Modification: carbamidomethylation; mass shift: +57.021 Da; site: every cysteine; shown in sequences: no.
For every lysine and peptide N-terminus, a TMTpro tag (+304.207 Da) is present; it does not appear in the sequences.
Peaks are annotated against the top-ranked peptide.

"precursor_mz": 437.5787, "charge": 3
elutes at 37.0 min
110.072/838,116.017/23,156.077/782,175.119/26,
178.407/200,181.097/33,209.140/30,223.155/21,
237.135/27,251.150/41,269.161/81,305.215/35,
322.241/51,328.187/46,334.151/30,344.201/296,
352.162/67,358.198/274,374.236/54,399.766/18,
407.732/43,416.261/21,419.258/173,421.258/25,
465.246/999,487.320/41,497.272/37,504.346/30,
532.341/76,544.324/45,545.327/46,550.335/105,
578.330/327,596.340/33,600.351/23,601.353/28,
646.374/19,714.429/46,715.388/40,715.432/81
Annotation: 156.077 y1 +H | 269.161 y2 +L | 497.272 y4 +DL | 596.340 y5 +V | 465.246 b1 +C | 578.330 b2 +L | 715.388 b3 +H | 358.198 b3++ | 407.732 b4++ +V | 251.150 y2-H2O | 550.335 a2 | 209.140 int(HV-CO) | 237.135 int(HV) | 328.187 int(VDL) | 352.162 int(HVD) | 110.072 H immonium | 305.215 whole tag
Ranking:
1) CLHVDLLH | secure
Calculated mass: 1309.7137 Da; Matched intensity: 73%; Cleavages seen: 6 of 7; Protein: Multidrug resistance-associated protein 1 (ABCC1, P33527); Order taken from the database: D5-L6

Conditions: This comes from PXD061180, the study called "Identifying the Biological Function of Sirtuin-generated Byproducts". Sample source (organism): Homo sapiens. Conditions of this sample: strain: HCT116; material: cell lysate; extract: soluble fraction after 48-58 °C heat gradient; multiplexed treatments: water control, O-acetyl-ADP-ribose, ADP-ribose, nicotinamide, NAD, AMP (1 mM each). The digest was prepared with trypsin. Mass spectrometer: Orbitrap Fusion Lumos. Fragmentation method: HCD.